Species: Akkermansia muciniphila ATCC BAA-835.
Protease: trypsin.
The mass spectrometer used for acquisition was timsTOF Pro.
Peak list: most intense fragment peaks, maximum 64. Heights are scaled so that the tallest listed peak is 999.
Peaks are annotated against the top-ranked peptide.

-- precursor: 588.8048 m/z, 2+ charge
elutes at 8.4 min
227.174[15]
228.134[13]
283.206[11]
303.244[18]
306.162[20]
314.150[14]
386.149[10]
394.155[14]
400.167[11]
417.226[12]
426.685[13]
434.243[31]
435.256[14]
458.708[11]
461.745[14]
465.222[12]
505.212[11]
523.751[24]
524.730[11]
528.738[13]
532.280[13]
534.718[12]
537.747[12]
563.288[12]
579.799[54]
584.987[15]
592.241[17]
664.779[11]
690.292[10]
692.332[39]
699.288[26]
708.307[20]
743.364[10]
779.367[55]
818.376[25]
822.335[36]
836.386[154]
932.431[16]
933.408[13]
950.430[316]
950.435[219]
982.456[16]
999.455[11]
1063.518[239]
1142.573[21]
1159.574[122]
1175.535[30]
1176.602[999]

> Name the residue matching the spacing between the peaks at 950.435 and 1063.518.
For a gap of 113.083, the match is leucine or isoleucine (L/I), with residue mass 113.084.

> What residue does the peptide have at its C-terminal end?
Lysine (K)

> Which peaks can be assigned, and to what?
* 563.288 = y_4
* 692.332 = y_5 +E
* 779.367 = y_6 +S
* 836.386 = y_7 +G
* 950.435 = y_8 +N
* 1063.518 = y_9 +L
* 227.174 = b_2 +IL
* 743.364 = b_7
* 417.226 = y_3-NH3
* 818.376 = y_7-H2O
* 932.431 = y_8-H2O
* 933.408 = y_8-NH3
* 523.751 = y_9-NH3++
* 579.799 = p-H2O++
* 1176.602 = p

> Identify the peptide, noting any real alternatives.
ILNGSEEMRK
Chance of being right: 0.99

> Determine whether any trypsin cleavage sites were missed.
The sequence shows 1: after R9.

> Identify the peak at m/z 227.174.
m/z 227.174 is assigned as b_2, that is, the first 2 residues (IL), charge 1+.

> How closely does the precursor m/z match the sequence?
m/z calculated: 588.8057. Resulting error: -1.5 ppm.